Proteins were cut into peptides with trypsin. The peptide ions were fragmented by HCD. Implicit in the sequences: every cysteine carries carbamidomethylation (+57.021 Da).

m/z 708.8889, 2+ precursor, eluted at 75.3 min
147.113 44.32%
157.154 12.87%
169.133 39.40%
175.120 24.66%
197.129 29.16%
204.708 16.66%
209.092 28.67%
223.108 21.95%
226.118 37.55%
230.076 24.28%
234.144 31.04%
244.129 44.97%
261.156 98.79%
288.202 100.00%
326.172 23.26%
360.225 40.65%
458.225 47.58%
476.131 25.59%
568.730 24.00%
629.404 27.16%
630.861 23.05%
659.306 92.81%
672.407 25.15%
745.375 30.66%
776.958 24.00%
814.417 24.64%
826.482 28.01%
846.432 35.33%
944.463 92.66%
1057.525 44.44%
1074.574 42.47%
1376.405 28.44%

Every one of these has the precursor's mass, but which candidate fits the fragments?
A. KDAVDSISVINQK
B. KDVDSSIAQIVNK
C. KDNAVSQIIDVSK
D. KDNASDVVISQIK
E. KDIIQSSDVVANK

Chosen: B (KDVDSSIAQIVNK). The number of matched b and y ions is 2 for A, 9 for B, 3 for C, 2 for D and 3 for E.

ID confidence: secure, 99%
Fragment annotation:
* 147.113 = y1
* 226.118 = b2-H2O
* 244.129 = b2
* 261.156 = y2
* 326.172 = b3-NH3
* 360.225 = y3
* 458.225 = b4
* 672.407 = y6
* 745.375 = b7
* 944.463 = b9
* 1074.574 = y10